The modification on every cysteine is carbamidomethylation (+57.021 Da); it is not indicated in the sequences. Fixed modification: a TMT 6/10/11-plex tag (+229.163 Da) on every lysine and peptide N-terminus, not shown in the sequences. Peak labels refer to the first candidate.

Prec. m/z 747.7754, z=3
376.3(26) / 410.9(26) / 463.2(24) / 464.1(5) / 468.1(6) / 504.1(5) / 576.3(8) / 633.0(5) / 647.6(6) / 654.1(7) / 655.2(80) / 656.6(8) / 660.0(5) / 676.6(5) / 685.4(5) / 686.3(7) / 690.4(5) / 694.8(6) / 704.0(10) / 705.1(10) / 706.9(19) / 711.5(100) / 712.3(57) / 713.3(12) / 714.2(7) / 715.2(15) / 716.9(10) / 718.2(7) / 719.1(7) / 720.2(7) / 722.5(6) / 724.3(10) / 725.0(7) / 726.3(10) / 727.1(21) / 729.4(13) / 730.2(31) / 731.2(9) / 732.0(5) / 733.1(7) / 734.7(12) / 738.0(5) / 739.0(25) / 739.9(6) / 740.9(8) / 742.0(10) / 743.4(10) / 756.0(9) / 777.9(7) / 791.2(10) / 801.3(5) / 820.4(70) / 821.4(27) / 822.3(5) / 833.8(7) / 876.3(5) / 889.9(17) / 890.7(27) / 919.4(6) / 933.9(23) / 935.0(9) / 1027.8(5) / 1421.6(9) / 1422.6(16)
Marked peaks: y1+ 376.3; y2+ 463.2; y3+ 576.3; y5+ 820.4; y5++ 410.9; y9++ 654.1; b10++ 655.2; b11+ 1421.6; b11++ 711.5; b14++ 889.9; parent-H2O+++ 742.0; y2+ 13C 464.1; y5+ 13C 821.4
Candidates, best first:
- GLAAVMYPYLLPFISK	fairly high, 90%
Calculated monoisotopic mass: 2240.3049 Da
Explained intensity: 43%
Bond coverage: 6 of 15
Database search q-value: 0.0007
Species: Mus musculus
Order not shown by the fragments: G1-Y7, P8-L10, P12-F13

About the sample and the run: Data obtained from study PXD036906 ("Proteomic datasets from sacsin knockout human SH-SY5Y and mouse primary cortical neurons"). Taxon: Mus musculus. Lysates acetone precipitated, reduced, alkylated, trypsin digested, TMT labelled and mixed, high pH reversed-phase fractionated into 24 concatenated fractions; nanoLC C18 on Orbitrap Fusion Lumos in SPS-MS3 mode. Digested with trypsin. The technique used to fragment the peptides was CID. Fragment tolerance: 0.5 m/z.